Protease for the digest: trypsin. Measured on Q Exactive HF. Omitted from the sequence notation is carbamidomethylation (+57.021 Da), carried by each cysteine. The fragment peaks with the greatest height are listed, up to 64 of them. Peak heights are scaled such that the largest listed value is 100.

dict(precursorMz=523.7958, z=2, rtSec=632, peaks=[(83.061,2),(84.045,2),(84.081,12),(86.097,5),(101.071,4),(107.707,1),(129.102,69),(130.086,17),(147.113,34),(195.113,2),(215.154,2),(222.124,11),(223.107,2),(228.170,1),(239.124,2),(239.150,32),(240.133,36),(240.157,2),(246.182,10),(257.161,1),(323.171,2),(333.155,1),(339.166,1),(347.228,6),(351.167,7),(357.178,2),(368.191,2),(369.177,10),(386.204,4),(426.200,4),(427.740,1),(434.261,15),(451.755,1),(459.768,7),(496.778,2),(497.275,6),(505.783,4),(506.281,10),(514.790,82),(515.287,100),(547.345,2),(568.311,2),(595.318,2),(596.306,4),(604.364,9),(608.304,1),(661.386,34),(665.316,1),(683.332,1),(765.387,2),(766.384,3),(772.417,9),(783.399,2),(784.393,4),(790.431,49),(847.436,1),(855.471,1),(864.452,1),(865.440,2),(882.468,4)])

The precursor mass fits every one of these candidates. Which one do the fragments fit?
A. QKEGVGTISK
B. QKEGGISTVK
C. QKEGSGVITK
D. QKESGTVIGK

Candidate B. The b and y ion matches total 8 for A, 11 for B, 7 for C and 6 for D.

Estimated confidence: high
Annotation:
* 84.045 = immonium E-H2O
* 84.081 = immonium K-NH3
* 86.097 = immonium L/I
* 101.071 = a1
* 129.102 = y1-H2O
* 130.086 = y1-NH3
* 147.113 = y1
* 228.170 = y2-H2O
* 239.150 = b2-H2O
* 240.133 = b2-NH3
* 246.182 = y2
* 257.161 = b2
* 347.228 = y3
* 357.178 = internal EGGI
* 368.191 = b3-H2O
* 369.177 = b3-NH3
* 386.204 = b3
* 426.200 = b4-NH3
* 434.261 = y4
* 459.768 = y9++
* 514.790 = precursor-H2O++
* 515.287 = precursor-NH3++
* 547.345 = y5
* 595.318 = b6-H2O
* 596.306 = b6-NH3
* 604.364 = y6
* 661.386 = y7
* 683.332 = b7-NH3
* 772.417 = y8-H2O
* 783.399 = b8-H2O
* 790.431 = y8
* 882.468 = b9-H2O